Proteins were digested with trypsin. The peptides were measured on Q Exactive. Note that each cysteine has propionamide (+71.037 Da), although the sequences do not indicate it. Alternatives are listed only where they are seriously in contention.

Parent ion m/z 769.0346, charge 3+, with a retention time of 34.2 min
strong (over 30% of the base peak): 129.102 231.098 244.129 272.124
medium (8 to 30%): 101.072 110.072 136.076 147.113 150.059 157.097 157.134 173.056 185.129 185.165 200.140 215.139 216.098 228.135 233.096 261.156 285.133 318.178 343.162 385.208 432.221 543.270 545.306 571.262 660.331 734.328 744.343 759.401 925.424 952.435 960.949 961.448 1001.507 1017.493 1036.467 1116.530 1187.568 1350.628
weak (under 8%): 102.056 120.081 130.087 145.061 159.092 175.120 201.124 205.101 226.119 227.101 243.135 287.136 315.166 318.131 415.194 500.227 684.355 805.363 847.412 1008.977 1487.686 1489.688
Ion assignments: 147.11 -> y1 +K | 261.16 -> y2 +N | 318.18 -> y3 +G | 432.22 -> y4 +N | 545.31 -> y5 +L | 660.33 -> y6 +D | 759.40 -> y7 +V | 1001.51 -> y9 +NQ | 1116.53 -> y10 +D | 1187.57 -> y11 +A | 1350.63 -> y12 +Y | 1487.69 -> y13 +H | 744.34 -> y13++ | 925.42 -> y16++ +SQF | 960.95 -> y17++ +A | 1017.49 -> y18++ +I | 173.06 -> b2 +DG | 272.12 -> b3 +V | 385.21 -> b4 +I | 129.10 -> y1-H2O | 130.09 -> y1-NH3 | 415.19 -> y4-NH3 | 952.44 -> y17-NH3++ | 1008.98 -> y18-NH3++ | 145.06 -> a2 | 244.13 -> a3 | 157.10 -> internal GV | 157.13 -> internal IA-CO | 185.13 -> internal IA | 200.14 -> internal QV-CO | 216.10 -> internal SQ | 228.14 -> internal QV | 285.13 -> internal FH | 287.14 -> internal ASQ | 343.16 -> internal QVD | 500.23 -> internal SQFH | 101.07 -> imm. Q | 110.07 -> imm. H | 120.08 -> imm. F | 136.08 -> imm. Y | 961.45 -> y17++ M+1
Call: DGVIASQFHYADNQVDLNGNK - confident
Chemical formula: C99H149N29O35 | Bonds covered: 16 of 20 | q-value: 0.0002 | Observed mass: 2304.082 Da | Order not fixed by the main ion series: D1-G2, S6-F8, N13-Q14